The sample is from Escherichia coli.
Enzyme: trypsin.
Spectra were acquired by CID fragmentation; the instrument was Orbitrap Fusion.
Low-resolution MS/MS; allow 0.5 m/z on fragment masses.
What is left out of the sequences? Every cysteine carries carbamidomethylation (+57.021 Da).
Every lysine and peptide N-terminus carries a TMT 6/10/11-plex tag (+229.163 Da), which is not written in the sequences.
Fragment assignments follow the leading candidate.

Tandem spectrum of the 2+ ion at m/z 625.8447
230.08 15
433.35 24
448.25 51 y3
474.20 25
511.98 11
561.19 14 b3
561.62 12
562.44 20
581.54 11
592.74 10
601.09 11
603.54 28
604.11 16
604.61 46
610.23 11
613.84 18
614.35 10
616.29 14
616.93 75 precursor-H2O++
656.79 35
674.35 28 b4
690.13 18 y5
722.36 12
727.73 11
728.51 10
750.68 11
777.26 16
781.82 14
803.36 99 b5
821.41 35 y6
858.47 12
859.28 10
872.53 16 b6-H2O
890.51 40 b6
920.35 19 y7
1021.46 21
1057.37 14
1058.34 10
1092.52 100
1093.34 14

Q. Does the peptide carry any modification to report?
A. None to report.

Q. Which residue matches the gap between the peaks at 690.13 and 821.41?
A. The spacing of 131.28 matches methionine (M), whose residue mass is 131.04.

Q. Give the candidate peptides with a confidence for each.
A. TVMLESWR - 0.99

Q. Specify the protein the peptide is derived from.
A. NADH-quinone oxidoreductase subunit G (nuoG, Q8XCX2), residues 643 to 650.

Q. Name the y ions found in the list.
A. y3, y5, y6 and y7.